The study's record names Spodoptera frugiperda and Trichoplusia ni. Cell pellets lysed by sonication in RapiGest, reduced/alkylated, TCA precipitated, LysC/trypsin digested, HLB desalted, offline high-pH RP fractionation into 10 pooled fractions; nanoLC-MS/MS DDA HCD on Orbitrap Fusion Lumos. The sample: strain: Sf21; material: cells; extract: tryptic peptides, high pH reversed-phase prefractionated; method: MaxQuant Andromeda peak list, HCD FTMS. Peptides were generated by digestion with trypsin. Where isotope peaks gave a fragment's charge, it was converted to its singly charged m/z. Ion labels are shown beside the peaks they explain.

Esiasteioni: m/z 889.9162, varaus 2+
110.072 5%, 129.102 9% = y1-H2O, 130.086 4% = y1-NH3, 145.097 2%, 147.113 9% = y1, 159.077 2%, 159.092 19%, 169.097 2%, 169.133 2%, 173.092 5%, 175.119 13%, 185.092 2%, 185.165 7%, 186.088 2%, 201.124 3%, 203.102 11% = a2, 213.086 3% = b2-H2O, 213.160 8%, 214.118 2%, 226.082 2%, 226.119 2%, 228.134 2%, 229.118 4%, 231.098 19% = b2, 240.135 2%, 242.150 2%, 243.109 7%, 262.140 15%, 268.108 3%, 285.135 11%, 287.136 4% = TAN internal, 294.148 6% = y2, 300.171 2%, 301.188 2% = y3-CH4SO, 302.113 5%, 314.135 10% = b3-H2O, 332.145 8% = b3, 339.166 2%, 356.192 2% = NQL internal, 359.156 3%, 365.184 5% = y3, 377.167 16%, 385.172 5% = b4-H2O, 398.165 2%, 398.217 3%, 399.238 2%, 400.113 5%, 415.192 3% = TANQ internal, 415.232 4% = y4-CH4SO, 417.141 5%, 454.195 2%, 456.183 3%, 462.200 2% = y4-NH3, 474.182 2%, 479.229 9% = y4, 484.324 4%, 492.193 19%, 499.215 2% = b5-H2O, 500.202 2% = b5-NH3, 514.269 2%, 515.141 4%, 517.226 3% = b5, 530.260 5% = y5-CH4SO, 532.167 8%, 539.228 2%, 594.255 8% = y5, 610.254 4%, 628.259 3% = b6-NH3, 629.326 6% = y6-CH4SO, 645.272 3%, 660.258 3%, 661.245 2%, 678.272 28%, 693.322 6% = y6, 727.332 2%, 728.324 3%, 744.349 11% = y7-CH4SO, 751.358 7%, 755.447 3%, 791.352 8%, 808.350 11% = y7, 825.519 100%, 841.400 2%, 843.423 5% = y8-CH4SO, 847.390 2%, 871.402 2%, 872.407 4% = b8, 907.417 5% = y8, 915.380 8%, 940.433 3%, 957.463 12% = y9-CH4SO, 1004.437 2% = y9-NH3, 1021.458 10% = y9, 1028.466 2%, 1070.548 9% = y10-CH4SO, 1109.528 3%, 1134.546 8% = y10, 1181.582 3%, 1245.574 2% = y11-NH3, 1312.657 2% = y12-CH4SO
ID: TETANQLNVDVDNAM[Oxidation]K
ID confidence: 99%
Error: +1.5 ppm
Explained intensity: 37%
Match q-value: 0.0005
Order not shown by the fragments: T1-E2, A4-N5